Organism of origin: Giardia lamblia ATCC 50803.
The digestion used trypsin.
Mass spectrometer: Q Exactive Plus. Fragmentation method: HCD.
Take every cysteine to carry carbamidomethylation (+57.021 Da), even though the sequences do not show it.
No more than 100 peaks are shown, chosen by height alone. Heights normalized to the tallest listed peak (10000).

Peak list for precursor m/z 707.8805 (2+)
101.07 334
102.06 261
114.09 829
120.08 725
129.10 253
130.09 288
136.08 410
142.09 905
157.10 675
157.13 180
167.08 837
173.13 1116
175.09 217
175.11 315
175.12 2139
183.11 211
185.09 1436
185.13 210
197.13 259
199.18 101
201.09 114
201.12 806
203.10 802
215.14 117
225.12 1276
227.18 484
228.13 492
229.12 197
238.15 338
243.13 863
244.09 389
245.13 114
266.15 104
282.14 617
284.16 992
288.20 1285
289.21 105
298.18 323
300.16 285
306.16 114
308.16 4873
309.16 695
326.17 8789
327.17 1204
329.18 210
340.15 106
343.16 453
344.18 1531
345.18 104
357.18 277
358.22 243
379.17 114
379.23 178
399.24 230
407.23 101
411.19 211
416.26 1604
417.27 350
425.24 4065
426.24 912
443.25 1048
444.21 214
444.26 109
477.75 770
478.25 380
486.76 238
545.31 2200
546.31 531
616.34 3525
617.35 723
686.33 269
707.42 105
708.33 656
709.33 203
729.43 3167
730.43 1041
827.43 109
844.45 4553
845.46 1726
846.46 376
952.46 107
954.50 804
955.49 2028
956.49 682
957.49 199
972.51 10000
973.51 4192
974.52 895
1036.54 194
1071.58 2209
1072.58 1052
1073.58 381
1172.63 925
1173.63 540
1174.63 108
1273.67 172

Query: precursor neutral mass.
1413.746 Da, found by subtracting 1.00728 from the m/z and multiplying the difference by 2.

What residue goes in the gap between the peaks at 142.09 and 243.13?
The peaks are 101.04 apart, matching threonine (T) with residue mass 101.05.

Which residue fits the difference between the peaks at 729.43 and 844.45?
The spacing comes out at 115.02. That corresponds to aspartate (D), residue mass 115.03.

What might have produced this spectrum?
* (ac)-VTTVQDLAEQLR - 99%

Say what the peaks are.
* 101.07 = Imm-Q
* 102.06 = Imm-E
* 114.09 = a1
* 142.09 = b1
* 157.13 = int LA-CO
* 173.13 = int TV-CO
* 175.11 = int TT-CO
* 175.12 = y1
* 183.11 = int TV-H2O
* 185.09 = int TT-H2O
* 185.13 = int LA
* 201.09 = int AE
* 201.12 = int TV
* 203.10 = int TT
* 215.14 = a2
* 225.12 = b2-H2O
* 228.13 = int VQ
* 229.12 = int DL
* 243.13 = b2
* 244.09 = int QD
* 288.20 = y2
* 289.21 = y2 13C
* 300.16 = int DLA
* 326.17 = b3-H2O
* 327.17 = b3-H2O 13C
* 329.18 = int TVQ
* 343.16 = int VQD
* 344.18 = b3
* 345.18 = b3 13C
* 357.18 = int QDL
* 399.24 = y3-NH3
* 416.26 = y3
* 417.27 = y3 13C
* 425.24 = b4-H2O
* 426.24 = b4-H2O 13C
* 443.25 = b4
* 444.21 = int TVQD
* 444.26 = b4 13C
* 477.75 = y8-H2O(2+)
* 478.25 = y8-H2O(2+) 13C
* 486.76 = y8(2+)
* 616.34 = y5
* 617.35 = y5 13C
* 686.33 = b6
* 729.43 = y6
* 730.43 = y6 13C
* 827.43 = y7-NH3
* 844.45 = y7
* 845.46 = y7 13C
* 846.46 = y7 13C2
* 954.50 = y8-H2O
* 955.49 = y8-NH3
* 956.49 = y8-NH3 13C
* 957.49 = y8-NH3 13C2
* 972.51 = y8
* 973.51 = y8 13C
* 974.52 = y8 13C2
* 1071.58 = y9
* 1072.58 = y9 13C
* 1073.58 = y9 13C2
* 1172.63 = y10
* 1173.63 = y10 13C
* 1174.63 = y10 13C2
* 1273.67 = y11

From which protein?
Giardin subunit alpha-6 (Q4VPP5, Giardia intestinalis), residues 2 to 13; the same sequence is also encoded elsewhere (other genes: 2).

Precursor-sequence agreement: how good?
The m/z calculates to 707.8805, so the error is +0.1 ppm.

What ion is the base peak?
m/z: 972.51 | Ion: y8 | Description: the last 8 residues (QDLAEQLR), charge 1+

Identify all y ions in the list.
y1, y2, y3, y5, y6, y7, y8, y9, y10 and y11.